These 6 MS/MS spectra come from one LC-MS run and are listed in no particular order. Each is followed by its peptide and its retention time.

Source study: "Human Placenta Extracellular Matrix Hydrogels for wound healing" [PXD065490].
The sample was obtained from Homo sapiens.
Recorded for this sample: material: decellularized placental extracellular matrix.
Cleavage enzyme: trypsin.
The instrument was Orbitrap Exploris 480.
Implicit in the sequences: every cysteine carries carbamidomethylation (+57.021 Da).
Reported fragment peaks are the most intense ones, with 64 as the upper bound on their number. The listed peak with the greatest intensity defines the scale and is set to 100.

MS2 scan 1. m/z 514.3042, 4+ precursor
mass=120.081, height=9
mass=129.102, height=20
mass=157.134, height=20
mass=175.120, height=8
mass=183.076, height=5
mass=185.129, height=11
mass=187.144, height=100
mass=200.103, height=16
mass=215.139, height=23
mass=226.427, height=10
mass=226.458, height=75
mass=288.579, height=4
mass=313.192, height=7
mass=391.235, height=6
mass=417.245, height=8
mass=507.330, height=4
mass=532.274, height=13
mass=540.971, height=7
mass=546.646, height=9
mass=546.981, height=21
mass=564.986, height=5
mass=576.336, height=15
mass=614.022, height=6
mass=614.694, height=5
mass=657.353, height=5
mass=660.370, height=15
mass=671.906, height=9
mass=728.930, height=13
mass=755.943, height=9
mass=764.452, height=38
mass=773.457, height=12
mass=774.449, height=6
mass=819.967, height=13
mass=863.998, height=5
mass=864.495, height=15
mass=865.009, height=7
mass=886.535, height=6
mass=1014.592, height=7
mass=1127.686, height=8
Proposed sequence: TLLAQANSKLQLLKDLER (99%)
Annotation: int(LA-CO) (157.13), y1 (175.12), int(LA) (185.13), a2 (187.14), int(AQ) (200.10), b2 (215.14), y3 (417.25), y4 (532.27), y15+++ (576.34), y16+++ (614.02), y5 (660.37), y11++ (671.91), y12++ (728.93), y13-NH3++ (755.94), y13++ (764.45), y6 (773.46), y14-NH3++ (819.97), y15++ (864.00), y7 (886.54), y8 (1014.59), y9 (1127.69)
Recorded at 104.3 min

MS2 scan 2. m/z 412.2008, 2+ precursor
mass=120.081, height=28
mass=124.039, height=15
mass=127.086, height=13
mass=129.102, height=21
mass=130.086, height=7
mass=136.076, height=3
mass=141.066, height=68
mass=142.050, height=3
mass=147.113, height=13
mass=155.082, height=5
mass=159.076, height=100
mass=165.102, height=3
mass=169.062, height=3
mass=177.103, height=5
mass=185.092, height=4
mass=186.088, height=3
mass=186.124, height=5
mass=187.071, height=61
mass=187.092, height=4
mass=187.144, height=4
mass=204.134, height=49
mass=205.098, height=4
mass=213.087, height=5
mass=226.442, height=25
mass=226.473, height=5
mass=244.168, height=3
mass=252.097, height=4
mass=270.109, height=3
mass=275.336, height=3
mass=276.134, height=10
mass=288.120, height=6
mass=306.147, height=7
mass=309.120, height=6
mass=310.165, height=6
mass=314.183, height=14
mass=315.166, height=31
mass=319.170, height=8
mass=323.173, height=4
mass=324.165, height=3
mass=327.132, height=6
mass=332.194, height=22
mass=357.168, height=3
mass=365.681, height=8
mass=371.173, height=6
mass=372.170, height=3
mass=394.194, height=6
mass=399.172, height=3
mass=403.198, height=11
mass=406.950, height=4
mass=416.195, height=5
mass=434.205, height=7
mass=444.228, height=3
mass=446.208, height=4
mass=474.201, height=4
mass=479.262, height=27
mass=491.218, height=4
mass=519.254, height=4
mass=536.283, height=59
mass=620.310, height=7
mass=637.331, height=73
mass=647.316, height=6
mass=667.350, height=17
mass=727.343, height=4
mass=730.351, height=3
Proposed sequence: GETGFQGK (99%)
Annotation: F immonium (120.08), y1-H2O (129.10), y1-NH3 (130.09), y1 (147.11), a2 (159.08), b2-H2O (169.06), int(GF-CO) (177.10), int(QG) (186.09), y2-H2O (186.12), b2 (187.07), y2 (204.13), int(GF) (205.10), b3-H2O (270.11), int(FQ) (276.13), b3 (288.12), int(TGF) (306.15), y6-H2O++ (310.17), y3-H2O (314.18), y3-NH3 (315.17), y6++ (319.17), b4-H2O (327.13), y3 (332.19), precursor-H2O++ (403.20), int(TGFQ) (434.21), b5-H2O (474.20), y4 (479.26), y5-NH3 (519.25), y5 (536.28), y6-NH3 (620.31), y6 (637.33)
Recorded at 46.1 min

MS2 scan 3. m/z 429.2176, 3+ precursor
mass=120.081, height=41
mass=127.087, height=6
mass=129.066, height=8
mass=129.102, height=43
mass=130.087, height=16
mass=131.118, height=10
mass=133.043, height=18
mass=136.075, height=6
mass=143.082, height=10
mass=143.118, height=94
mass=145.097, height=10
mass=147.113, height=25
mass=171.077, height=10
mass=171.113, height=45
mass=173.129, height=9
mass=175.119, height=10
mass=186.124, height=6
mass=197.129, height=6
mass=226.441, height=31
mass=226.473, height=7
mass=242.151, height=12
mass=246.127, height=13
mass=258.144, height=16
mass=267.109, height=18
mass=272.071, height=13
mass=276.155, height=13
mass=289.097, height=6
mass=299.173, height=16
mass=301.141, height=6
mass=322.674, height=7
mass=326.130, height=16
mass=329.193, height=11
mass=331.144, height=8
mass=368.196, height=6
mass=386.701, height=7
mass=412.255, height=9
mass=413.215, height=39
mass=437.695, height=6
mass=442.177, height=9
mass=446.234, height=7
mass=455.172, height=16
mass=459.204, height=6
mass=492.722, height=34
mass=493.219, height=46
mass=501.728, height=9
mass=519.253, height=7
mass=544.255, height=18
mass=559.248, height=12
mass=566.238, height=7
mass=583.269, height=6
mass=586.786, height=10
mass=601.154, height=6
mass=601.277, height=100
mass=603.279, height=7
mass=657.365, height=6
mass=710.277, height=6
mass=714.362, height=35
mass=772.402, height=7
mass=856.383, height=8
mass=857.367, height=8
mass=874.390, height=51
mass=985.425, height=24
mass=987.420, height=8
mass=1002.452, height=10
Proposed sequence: LGLQCIGMHEK (99%)
Annotation: y1-H2O (129.10), y1-NH3 (130.09), C(cam) immonium (133.04), a2 (143.12), y1 (147.11), b2 (171.11), int(LQ) (242.15), y2-H2O (258.14), int(HE) (267.11), y2 (276.16), int(QC) (289.10), int(GLQ) (299.17), y5++ (301.14), int(GMH) (326.13), int(CIG) (331.14), b4 (412.26), y3 (413.22), y7++ (437.70), int(GMHE) (455.17), int(GLQC) (459.20), y8-H2O++ (492.72), y8-NH3++ (493.22), y8++ (501.73), y4 (544.26), y5-H2O (583.27), y10++ (586.79), y5 (601.28), y6 (714.36), y7-H2O (856.38), y7-NH3 (857.37), y7 (874.39), y8-NH3 (985.43), y8 (1002.45)
Recorded at 94.2 min

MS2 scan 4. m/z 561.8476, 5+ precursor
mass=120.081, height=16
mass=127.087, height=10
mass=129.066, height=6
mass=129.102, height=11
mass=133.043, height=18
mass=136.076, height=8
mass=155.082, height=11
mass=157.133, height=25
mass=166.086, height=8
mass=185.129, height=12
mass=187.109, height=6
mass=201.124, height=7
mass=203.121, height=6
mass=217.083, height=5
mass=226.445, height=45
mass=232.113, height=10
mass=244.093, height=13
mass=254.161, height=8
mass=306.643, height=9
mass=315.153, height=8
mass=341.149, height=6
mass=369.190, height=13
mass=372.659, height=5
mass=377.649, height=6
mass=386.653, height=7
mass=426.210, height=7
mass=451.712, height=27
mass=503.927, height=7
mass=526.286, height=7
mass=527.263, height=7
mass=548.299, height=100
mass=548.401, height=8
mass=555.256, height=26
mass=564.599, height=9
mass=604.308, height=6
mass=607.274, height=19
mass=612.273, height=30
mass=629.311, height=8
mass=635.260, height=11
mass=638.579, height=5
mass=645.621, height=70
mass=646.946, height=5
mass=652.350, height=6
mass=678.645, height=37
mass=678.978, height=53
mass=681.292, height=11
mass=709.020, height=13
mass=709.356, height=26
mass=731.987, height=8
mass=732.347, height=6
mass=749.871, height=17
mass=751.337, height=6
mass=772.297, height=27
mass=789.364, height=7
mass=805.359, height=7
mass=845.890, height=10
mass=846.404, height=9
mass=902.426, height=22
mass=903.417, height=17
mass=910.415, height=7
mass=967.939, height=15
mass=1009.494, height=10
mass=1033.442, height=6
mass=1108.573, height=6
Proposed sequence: RPDGEGCVDENECRTKPGICENGR (99%)
Annotation: C(cam) immonium (133.04), int(GEG) (244.09), b2 (254.16), b6++ (306.64), b3 (369.19), b7-H2O++ (377.65), b7++ (386.65), b4 (426.21), y8++ (451.71), b5 (555.26), y15+++ (607.27), b6 (612.27), y5 (635.26), y16+++ (645.62), y17+++ (678.65), y17+++ iso1 (678.98), y18+++ (731.99), b7 (772.30), y7 (805.36), y14++ (845.89), y8 (902.43), y15++ (910.42), y16++ (967.94)
Recorded at 94.3 min

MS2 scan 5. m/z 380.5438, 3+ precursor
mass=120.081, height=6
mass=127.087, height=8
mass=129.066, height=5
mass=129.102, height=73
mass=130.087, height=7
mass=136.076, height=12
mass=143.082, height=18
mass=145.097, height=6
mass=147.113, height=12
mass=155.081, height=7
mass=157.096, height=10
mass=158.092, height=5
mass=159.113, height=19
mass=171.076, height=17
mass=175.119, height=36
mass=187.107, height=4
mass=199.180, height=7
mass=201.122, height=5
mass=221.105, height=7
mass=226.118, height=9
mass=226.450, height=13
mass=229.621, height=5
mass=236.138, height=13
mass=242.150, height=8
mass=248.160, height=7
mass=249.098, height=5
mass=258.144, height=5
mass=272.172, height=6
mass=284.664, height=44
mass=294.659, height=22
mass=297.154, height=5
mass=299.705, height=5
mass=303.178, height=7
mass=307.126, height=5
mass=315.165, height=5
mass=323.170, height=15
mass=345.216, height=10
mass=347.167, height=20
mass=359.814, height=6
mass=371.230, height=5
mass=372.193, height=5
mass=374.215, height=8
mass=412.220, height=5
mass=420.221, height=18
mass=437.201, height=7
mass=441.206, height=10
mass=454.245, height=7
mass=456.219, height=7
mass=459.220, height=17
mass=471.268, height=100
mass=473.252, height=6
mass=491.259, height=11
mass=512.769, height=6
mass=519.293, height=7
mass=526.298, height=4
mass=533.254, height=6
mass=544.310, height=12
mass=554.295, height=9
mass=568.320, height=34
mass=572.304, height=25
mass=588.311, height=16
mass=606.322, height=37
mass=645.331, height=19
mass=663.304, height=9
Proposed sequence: KEGGSLPPQAR (99%)
Annotation: y1-NH3 (158.09), y1 (175.12), y4++ (236.14), b2 (258.14), y5++ (284.66), b3-H2O (297.15), b3 (315.17), int(PPQ) (323.17), y3 (374.22), b5-H2O (441.21), y4-NH3 (454.25), b5 (459.22), y4 (471.27), a6 (544.31), b6-H2O (554.30), y5 (568.32), b6 (572.30)
Recorded at 7.3 min

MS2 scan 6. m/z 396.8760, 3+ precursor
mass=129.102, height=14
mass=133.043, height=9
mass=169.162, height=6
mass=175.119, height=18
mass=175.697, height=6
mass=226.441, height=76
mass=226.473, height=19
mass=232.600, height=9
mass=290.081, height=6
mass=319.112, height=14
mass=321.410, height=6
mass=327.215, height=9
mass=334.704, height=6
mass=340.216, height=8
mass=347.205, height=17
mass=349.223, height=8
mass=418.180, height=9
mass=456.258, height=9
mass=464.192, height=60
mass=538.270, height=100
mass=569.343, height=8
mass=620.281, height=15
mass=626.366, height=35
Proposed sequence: LGRLEGVCER (99%)
Annotation: C(cam) immonium (133.04), y1 (175.12), y3++ (232.60), int(CE) (290.08), b3 (327.22), int(GRLE) (456.26), y3 (464.19), y9++ (538.27), b5 (569.34), y5 (620.28), b6 (626.37)
Recorded at 89.8 min